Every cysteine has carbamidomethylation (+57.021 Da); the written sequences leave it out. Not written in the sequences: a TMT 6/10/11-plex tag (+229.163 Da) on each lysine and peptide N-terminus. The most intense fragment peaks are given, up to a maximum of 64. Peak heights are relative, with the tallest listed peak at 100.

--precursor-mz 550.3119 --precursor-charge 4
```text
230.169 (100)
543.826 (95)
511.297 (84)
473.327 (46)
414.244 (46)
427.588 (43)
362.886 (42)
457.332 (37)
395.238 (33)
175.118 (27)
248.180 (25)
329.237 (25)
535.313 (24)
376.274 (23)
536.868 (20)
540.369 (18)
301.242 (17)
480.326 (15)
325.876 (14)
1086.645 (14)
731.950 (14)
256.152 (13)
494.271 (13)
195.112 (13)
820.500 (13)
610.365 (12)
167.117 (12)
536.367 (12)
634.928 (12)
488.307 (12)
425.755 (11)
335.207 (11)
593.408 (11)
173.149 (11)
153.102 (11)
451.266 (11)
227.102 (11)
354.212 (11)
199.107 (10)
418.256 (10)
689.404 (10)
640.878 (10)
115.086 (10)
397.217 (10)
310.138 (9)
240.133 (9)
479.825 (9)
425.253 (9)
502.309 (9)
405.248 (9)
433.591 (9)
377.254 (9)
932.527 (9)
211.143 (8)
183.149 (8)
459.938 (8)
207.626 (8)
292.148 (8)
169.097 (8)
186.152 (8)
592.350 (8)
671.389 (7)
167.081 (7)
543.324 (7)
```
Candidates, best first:
- MRKET[Phospho]PPPLVPPAAR | very strong
Intensity explained: 42%; Backbone bonds with an ion: 6 of 14; Neutral mass: 2197.218 Da; Stretches of unproven order: M1-E4, T5-P7, P8-L9, P12-A14
What each peak is:
230.169 → intact tag
543.826 → b(5)-H3PO4^2+
511.297 → y(5)
414.244 → y(4)
175.118 → y(1)
1086.645 → b(5)-H3PO4
256.152 → y(5)^2+
494.271 → y(5)-NH3
820.500 → y(8)
610.365 → y(6)
335.207 → b(4)^3+
689.404 → b(8)-H3PO4^2+
640.878 → b(7)-H3PO4^2+
397.217 → y(4)-NH3
240.133 → internal PAA
502.309 → b(4)^2+
405.248 → internal PPPL
207.626 → y(4)^2+
592.350 → b(6)-H3PO4^2+

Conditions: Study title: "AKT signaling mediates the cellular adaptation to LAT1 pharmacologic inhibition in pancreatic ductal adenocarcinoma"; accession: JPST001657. The analysed material came from Homo sapiens. The digesting enzyme was trypsin. MS used: Q Exactive.